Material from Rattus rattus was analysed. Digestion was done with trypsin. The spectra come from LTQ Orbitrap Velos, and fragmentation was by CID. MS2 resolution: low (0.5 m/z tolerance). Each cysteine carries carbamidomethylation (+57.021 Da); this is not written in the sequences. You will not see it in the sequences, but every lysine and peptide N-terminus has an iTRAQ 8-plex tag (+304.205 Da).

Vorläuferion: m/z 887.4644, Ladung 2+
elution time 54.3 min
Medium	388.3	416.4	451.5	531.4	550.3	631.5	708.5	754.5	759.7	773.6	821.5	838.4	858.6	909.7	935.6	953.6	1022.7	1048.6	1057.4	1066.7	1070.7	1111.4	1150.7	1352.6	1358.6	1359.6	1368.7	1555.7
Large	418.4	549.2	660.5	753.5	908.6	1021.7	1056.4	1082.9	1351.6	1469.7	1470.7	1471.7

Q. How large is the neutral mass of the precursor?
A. The expression (m/z − 1.00728) × 2 evaluates to 1772.914 Da.

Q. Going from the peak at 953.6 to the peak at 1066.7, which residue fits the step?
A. The match is leucine or isoleucine (L/I): gap 113.1, residue mass 113.1.

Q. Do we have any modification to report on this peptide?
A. Yes, specifically dioxidation on W2.

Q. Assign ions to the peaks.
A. 416.4 [y3]; 708.5 [y5]; 753.5 [b3]; 754.5 [b3 13C]; 821.5 [y6]; 908.6 [y7]; 909.7 [y7 13C]; 935.6 [b5-H2O]; 953.6 [b5]; 1021.7 [y8]; 1022.7 [y8 13C]; 1048.6 [b6-H2O]; 1066.7 [b6]; 1150.7 [y9]; 1358.6 [b8]; 1359.6 [b8 13C]; 1368.7 [y10]

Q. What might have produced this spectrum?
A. TW(+31.99)ELSLYELQR, 0.90

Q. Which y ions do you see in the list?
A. y3, y5, y6, y7, y8, y9 and y10.

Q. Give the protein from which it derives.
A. E3 ubiquitin-protein ligase RING2 (Rnf2, Q4KLY4, Rattus norvegicus), residues 16 to 26.